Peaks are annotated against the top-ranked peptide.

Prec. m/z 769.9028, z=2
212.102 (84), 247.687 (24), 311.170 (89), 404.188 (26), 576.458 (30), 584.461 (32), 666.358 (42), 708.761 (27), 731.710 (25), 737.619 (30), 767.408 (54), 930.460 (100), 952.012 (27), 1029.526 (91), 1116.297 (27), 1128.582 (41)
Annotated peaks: 666.358 y5 | 767.408 y6 +T | 930.460 y7 +Y | 1029.526 y8 +V | 1128.582 y9 +V | 212.102 int(PN) | 311.170 int(PNV)
Assignment: GAAPNVVYTYTGK[Acetyl]R (90%)
Formula: C69H107N19O21; Calculated monoisotopic mass: 1537.7889 Da; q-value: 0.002; Precursor neutral mass: 1537.791 Da; Order taken from the database: G1-N5, Y10-R14

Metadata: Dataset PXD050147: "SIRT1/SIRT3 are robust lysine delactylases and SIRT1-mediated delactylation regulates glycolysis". Sample: Homo sapiens. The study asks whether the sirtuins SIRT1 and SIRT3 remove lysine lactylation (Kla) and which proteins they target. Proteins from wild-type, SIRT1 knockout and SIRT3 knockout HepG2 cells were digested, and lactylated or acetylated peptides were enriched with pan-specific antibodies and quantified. Protease: trypsin. The peptide ions were fragmented by HCD; the mass spectrometer was Q Exactive HF.